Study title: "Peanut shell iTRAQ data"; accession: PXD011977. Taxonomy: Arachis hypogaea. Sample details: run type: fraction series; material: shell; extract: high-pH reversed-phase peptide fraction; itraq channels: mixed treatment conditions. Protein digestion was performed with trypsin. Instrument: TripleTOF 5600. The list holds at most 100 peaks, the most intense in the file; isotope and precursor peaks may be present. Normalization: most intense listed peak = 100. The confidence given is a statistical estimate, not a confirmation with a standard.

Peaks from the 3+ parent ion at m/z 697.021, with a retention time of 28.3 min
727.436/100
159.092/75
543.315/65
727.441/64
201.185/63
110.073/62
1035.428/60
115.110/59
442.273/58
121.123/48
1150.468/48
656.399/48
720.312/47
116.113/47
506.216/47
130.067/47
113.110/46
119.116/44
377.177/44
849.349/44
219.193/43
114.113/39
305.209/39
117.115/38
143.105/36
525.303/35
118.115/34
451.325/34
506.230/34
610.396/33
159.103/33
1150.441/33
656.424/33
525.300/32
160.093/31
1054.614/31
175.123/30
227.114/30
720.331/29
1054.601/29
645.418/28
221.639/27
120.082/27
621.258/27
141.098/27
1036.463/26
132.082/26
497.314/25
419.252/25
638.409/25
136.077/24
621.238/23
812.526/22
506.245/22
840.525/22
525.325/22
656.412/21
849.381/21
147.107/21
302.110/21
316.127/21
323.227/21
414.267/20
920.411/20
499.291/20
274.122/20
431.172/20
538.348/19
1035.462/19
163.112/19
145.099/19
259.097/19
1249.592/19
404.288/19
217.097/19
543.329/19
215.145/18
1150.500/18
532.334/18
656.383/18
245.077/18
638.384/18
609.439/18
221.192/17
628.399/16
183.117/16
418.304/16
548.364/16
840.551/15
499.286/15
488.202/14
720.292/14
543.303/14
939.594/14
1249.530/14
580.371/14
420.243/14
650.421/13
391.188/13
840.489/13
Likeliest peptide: (itraq8)-HTLAIVDWEVDESRD (confidence 99%)
Mods: an iTRAQ 8-plex tag on the N-terminus
Molecular formula: C84[13C]7H141N24[15N]O31
Calculated monoisotopic mass: 2088.0431 Da
Matched intensity: 43%
Bond coverage: 12 of 14
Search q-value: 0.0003
Observed mass: 2088.041 Da
Order not fixed by the main ion series: S13-D15
Peak labels: immonium H at 110.073, tag reporter at 113.110, tag reporter at 114.113, tag reporter at 115.110, tag reporter at 116.113, tag reporter at 117.115, tag reporter at 118.115, tag reporter at 119.116, immonium W at 159.092, b1^2 at 221.639, cleaved tag at 305.209, y3 at 377.177, a1 at 414.267, b1 at 442.273, y4-H2O at 488.202, y4 at 506.216, b2-H2O at 525.303, b2 at 543.315, y5 at 621.238, a3 at 628.399, b3-H2O at 638.384, b3 at 656.399, y6 at 720.312, b4 at 727.441, a5 at 812.526, b5 at 840.525, y7 at 849.349, b6 at 939.594, y8 at 1035.428, b7 at 1054.614, y9 at 1150.468, y10 at 1249.530